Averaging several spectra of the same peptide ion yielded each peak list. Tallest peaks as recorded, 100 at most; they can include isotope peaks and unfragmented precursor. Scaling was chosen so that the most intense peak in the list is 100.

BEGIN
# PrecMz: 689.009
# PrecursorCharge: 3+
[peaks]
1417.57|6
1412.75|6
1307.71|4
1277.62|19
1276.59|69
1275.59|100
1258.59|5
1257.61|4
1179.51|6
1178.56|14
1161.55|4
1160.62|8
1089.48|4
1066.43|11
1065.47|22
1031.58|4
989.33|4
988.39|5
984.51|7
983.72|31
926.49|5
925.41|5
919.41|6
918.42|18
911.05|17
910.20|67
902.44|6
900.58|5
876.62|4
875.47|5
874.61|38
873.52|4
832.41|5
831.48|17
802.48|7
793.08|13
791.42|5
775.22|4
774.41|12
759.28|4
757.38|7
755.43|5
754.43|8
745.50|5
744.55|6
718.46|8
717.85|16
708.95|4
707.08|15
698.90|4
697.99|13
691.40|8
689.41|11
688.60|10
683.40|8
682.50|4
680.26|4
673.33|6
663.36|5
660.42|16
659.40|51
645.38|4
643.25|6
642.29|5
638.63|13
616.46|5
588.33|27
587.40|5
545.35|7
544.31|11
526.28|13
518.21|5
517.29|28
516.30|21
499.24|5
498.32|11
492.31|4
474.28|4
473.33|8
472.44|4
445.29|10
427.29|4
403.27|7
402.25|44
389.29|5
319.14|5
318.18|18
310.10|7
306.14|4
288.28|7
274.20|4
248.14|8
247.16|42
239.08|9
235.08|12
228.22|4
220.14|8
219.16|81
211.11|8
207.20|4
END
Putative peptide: VFAYATHPIFSGN(+0.98)AAN(+0.98)NLR
Confidence: 90%
Alternative assignments: VFAYATHPIFSGN(+0.98)AANN(+0.98)LR 10%
Modifications: deamidation on N13 and deamidation on N16; Chemical formula: C94H137N25O28; Theoretical neutral mass: 2064.0065 Da; Bonds covered: 16 of 18; Source protein: Ribose-phosphate pyrophosphokinase (prs, P0A717); Location: 244-262; Species: Escherichia coli
Matched peaks for the first candidate: 288.28 y2, 402.25 y3, 517.29 y4, 588.33 y5, 659.40 y6, 774.41 y7, 831.48 y8, 918.42 y9, 1065.47 y10, 1178.56 y11, 1275.59 y12, 638.63 y12²⁺, 1412.75 y13, 707.08 y13²⁺, 793.08 y15²⁺, 874.61 y16²⁺, 910.20 y17²⁺, 983.72 y18²⁺, 247.16 b2, 318.18 b3, 642.29 y6-NH3, 1257.61 y12-H2O, 1258.59 y12-NH3, 697.99 y13-H2O²⁺, 219.16 a2, 403.27 y3+i, 518.21 y4+i, 660.42 y6+i, 775.22 y7+i, 919.41 y9+i, 1066.43 y10+i, 1179.51 y11+i, 1276.59 y12+i

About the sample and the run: The sample was sourced from Escherichia coli. Peptide fragmentation: HCD. Low-resolution MS/MS; allow 0.5 m/z on fragment masses.